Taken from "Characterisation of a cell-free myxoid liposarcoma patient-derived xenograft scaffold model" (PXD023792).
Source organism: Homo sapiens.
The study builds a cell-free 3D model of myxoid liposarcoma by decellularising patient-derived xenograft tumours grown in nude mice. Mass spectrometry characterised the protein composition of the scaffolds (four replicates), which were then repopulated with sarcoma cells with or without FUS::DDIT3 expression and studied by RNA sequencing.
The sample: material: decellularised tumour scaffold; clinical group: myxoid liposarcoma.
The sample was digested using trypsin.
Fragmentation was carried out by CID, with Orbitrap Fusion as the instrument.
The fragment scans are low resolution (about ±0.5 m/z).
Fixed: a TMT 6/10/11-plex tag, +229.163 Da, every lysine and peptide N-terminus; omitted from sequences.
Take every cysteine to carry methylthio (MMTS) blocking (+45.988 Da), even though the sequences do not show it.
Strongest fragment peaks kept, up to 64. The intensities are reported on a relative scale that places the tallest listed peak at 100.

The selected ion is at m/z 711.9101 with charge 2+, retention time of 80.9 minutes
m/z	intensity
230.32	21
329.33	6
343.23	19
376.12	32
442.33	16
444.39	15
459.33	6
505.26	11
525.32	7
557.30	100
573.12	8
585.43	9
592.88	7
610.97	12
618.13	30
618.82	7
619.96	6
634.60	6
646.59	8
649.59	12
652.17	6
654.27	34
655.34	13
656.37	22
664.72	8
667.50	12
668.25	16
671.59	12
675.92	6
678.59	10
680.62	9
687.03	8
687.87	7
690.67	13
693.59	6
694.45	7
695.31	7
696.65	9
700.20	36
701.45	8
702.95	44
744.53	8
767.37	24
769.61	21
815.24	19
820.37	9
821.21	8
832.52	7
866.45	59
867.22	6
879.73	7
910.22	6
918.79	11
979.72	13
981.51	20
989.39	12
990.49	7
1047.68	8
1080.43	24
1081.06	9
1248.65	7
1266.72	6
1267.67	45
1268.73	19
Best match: LVDVICEK - 99%
Modifications: only the fixed ones | Chemical formula: C57[13C]8H113N11[15N]2O17S2 | Intensity explained: 45% | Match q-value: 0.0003 | Measured neutral mass: 1421.806 Da | Order taken from the database: none
Ion assignments: 343.23 (b1), 376.12 (y1), 442.33 (b2), 505.26 (y2), 557.30 (b3), 654.27 (y3), 655.34 (y3 isotope), 656.37 (b4), 702.95 (precursor-H2O 2+), 767.37 (y4), 769.61 (b5), 866.45 (y5), 981.51 (y6), 1047.68 (b7), 1080.43 (y7)